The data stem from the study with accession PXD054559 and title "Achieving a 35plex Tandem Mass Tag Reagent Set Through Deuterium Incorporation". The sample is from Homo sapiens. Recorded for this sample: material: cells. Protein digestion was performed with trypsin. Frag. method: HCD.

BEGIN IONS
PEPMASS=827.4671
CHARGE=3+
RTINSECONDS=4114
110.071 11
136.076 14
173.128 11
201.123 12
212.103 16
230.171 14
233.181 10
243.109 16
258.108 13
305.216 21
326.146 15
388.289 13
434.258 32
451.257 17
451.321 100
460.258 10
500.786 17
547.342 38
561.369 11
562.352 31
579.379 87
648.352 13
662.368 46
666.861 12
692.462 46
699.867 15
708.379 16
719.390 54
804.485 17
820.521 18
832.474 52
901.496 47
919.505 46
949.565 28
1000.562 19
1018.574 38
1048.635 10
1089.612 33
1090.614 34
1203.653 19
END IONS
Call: (+304.21)-EIN(+0.98)GISVANQTVEQLQK(+304.21) 0.99
Mods: a TMTpro tag on the N-terminus, deamidation on N3 and a TMTpro tag on K17
Molecular formula: C95[13C]14H184N24[15N]4O36
Calculated mass: 2479.3779 Da
Bond coverage: 15 of 16
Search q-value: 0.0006
Order not fixed by the main ion series: Q10-T11
Peak labels:
mz,ion
451.321,y1
579.379,y2
692.462,y3
820.521,y4
949.565,y5
1048.635,y6
434.258,b1
547.342,b2
662.368,b3
719.390,b4
832.474,b5
919.505,b6
1018.574,b7
1089.612,b8
1203.653,b9
561.369,y2-H2O
562.352,y2-NH3
901.496,b6-H2O
1000.562,b7-H2O
804.485,a5
173.128,int(IS-CO)
201.123,int(IS)
243.109,int(NQ)
258.108,int(EQ)
305.216,tag ion
1090.614,b8 iso1